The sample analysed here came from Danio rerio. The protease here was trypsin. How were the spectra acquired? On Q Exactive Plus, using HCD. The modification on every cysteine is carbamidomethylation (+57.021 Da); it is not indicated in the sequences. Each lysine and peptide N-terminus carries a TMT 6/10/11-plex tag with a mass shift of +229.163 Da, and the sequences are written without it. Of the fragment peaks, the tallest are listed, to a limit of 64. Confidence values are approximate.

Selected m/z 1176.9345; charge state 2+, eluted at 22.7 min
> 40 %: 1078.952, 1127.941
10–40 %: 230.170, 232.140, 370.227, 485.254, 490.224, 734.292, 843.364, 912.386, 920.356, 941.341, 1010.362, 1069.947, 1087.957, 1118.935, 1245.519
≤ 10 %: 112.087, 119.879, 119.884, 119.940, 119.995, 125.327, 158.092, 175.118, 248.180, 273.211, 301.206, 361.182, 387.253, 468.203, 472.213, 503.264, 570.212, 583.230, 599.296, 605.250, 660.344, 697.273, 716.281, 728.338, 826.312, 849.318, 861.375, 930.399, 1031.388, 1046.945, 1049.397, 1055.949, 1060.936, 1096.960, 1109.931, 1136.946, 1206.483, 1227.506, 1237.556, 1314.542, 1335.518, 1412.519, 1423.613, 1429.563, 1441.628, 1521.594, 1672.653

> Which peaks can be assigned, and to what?
112.087 imm R-NH3, 158.092 y1-NH3+, 175.118 y1+, 230.170 tag ion, 232.140 y2+, 273.211 a1+, 301.206 b1+, 361.182 y3+, 370.227 b2-H3PO4+, 468.203 b2+, 472.213 y4-H2O+, 485.254 b3-H3PO4+, 490.224 y4+, 583.230 b3+, 599.296 b4-H3PO4+, 605.250 y5+, 697.273 b4+, 716.281 y6-H2O+, 728.338 b5-H3PO4+, 734.292 y6+, 826.312 b5+, 843.364 b6-H3PO4+, 849.318 y7+, 920.356 y8+, 941.341 b6+, 1010.362 b7-H3PO4+, 1031.388 y9-H2O+, 1049.397 y9+, 1127.941 parent-H3PO4++, 1206.483 b9-H3PO4+, 1227.506 y11-H2O+, 1245.519 y11+, 1314.542 y12-H3PO4+, 1335.518 b10-H3PO4+, 1412.519 y12+, 1429.563 y13-H3PO4+, 1521.594 b12-H3PO4+, 1672.653 y15-H3PO4+

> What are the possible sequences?
AS[+79.9663]DNEDS[+79.9663]PVEADEDEEGR
Confidence: 99%

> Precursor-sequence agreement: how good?
Taking 1176.9332 as the calculated m/z, the error equals +1.1 ppm.

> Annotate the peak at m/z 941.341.
The peak at m/z 941.341 is the ion b6+, which here means the first 6 residues (ASDNED), charge 1+.

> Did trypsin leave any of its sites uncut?
No missed sites.